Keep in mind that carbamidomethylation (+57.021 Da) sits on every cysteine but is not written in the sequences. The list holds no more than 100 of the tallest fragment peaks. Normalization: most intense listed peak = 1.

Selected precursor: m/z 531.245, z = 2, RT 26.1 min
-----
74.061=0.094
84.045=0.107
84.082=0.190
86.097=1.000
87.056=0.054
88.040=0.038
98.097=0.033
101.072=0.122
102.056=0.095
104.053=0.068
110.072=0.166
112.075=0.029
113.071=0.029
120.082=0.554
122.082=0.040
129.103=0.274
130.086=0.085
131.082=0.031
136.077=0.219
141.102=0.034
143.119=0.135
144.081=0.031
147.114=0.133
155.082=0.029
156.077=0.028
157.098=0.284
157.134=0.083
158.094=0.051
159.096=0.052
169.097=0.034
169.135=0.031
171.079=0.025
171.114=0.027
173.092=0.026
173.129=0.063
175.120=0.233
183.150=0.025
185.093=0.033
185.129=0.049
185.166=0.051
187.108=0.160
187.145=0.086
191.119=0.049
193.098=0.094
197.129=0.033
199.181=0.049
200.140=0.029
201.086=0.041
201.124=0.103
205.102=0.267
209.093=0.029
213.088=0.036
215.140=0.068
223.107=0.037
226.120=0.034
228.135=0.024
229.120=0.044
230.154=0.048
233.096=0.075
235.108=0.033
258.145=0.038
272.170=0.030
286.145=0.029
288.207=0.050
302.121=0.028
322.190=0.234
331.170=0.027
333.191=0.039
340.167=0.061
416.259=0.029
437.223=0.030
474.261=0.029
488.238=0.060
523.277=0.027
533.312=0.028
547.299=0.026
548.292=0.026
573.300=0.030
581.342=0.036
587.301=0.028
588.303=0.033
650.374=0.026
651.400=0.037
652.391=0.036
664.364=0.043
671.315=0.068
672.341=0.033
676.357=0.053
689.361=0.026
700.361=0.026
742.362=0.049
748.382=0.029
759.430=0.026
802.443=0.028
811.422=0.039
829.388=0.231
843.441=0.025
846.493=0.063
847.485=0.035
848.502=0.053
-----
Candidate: TMSASFDFR
Confidence in the match: very high
PTMs: none
Theoretical neutral mass: 1060.4648 Da
Intensity explained: 25%
Backbone bonds with an ion: 5 of 8
Protein: Aminoacylase-1 (ACY1, Q03154)
Peak labels: 74.06 (a1), 88.04 (immonium D), 104.05 (immonium M), 120.08 (immonium F), 158.09 (y1-NH3), 175.12 (y1), 205.10 (a2), 233.10 (b2), 302.12 (b3-H2O), 322.19 (y2), 671.32 (y5), 742.36 (y6), 829.39 (y7)

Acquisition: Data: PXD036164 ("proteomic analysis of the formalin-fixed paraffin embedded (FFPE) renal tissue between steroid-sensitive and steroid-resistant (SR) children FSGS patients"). Sample source (organism): Homo sapiens. Sample details: material: kidney biopsy, formalin-fixed paraffin-embedded; clinical group: focal segmental glomerulosclerosis (children). The protease used was trypsin. Spectra were acquired by HCD fragmentation; the instrument was Q Exactive HF.